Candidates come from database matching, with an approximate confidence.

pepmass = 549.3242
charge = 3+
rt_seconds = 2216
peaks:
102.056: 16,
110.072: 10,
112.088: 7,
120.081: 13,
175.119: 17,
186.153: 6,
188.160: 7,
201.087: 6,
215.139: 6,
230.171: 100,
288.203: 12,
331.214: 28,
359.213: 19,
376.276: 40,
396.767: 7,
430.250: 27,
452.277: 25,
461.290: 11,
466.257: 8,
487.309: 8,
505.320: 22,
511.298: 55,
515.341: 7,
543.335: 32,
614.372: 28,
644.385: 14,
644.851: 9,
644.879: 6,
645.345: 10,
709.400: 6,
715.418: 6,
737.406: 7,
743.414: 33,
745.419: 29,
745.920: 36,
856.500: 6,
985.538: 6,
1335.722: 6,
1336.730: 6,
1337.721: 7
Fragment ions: 102.06: imm E; 112.09: imm R-17; 201.09: int AE; 230.17: tag ion; 331.21: y3^2; 359.21: b1; 376.28: y1; 430.25: b2; 452.28: y5^2; 487.31: y2-18; 505.32: y2; 515.34: a3; 543.34: b3; 614.37: b4; 715.42: a5; 743.41: b5; 856.50: b6; 985.54: b7
Sequence: [+229.1629]-EAIAELEREK[+229.1629] 99%
Mods: a TMT 6/10/11-plex tag on the N-terminus and a TMT 6/10/11-plex tag on K10; Precursor mass error: +3.4 ppm; Source protein: Plectin (Plec, Q9QXS1); Organism: Mus musculus; Precursor neutral mass: 1644.951 Da; Residues whose order the peaks leave open: none

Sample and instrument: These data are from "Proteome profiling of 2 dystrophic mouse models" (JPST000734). Source species: Mus musculus. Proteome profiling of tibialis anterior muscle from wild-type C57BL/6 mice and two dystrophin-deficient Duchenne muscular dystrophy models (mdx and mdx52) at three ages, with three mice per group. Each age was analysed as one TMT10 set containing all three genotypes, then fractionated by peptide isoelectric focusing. Conditions of this sample: strain: C57BL/6 background; material: tibialis anterior muscle; health: mixed: healthy and Duchenne muscular dystrophy models; multiplexed genotypes: wild type, mdx, mdx52 (3 mice each); fraction: IEF fraction 49. The protein sample was treated with trypsin for digestion. Fragmentation was carried out by HCD, with Q Exactive as the instrument.